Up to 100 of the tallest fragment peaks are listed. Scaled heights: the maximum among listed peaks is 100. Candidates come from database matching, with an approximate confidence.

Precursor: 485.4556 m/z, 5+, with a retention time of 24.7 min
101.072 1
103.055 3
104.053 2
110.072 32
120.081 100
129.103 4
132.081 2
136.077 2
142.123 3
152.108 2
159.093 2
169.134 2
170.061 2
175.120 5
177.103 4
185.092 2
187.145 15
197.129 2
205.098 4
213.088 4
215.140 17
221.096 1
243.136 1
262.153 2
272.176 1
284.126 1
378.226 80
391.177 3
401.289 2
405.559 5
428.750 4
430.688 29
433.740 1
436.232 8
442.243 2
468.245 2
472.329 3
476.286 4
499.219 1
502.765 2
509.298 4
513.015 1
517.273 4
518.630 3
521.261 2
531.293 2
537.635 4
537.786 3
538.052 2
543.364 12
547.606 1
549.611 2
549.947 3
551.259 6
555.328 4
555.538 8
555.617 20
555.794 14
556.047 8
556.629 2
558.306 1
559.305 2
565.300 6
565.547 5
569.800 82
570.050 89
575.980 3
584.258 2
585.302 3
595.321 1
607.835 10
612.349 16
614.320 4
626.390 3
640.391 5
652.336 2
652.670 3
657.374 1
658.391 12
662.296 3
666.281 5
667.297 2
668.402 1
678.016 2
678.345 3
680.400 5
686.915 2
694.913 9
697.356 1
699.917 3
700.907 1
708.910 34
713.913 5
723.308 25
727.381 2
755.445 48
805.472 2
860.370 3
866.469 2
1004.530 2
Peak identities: 175.120: y_1, 436.232: y_4, 551.259: y_5, 666.281: y_6, 723.308: y_7, 860.370: y_8, 430.688: y_8^2, 499.219: y_9^2, 697.356: y_13^2, 517.273: y_14^3, 555.617: y_15^3, 205.098: b_2, 657.374: b_12^2, 713.913: b_13^2, 177.103: a_2, 110.072: immonium H, 120.081: immonium F
Putative peptide: FGAVLRDDRILGLHHGDDGGFR
Estimated confidence: confident
Could also be: none close
Mods: none
Theoretical neutral mass: 2422.2254 Da
Precursor error: +6.7 ppm
Intensity explained: 29%
Bond coverage: 12 of 21
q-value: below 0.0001
Protein: Thioredoxin reductase, putative (DVU_1457, Q72C27)
Position in protein: 70-91
Species: Nitratidesulfovibrio vulgaris
Measured neutral mass: 2422.242 Da
Residues the ladder does not order: F1-G2, A3-D7, I10-G12, G19-F21

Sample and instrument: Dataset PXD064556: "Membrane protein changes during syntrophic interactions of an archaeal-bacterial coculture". Species listed for the study: Nitratidesulfovibrio vulgaris str. Hildenborough and Methanococcus maripaludis S2. Sample conditions: material: whole cells; medium: CCMA medium, anaerobic, 37 °C; time: stationary phase. Digest: trypsin. Fragment spectra were generated by HCD and measured on Orbitrap Exploris 480.